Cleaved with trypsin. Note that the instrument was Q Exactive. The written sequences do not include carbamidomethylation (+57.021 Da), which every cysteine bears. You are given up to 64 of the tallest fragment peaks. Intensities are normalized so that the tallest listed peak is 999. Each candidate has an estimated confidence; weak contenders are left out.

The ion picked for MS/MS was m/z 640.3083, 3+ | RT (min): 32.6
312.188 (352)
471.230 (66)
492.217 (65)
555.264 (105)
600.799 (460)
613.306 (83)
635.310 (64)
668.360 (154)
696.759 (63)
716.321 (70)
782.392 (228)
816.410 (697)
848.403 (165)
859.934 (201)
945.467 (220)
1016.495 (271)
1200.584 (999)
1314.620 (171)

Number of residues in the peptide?
It has 16 residues.

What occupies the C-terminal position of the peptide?
R = arginine.

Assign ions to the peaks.
555.264 [y4], 668.360 [y5], 782.392 [y6], 945.467 [y7], 1016.495 [y8], 1200.584 [y10], 600.799 [y10(2+)], 1314.620 [y11], 492.217 [b4], 816.410 [b7]

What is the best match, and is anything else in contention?
- TFNELNPSAYNIQDHR | almost certain, 99%

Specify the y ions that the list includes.
y4, y5, y6, y7, y8, y10 and y11.

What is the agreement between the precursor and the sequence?
By calculation the m/z is 640.3063, which means an error of +3.2 ppm.

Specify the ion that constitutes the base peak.
mz=1200.584; ion=y10; description=the last 10 residues (PSAYNIQDHR), charge 1+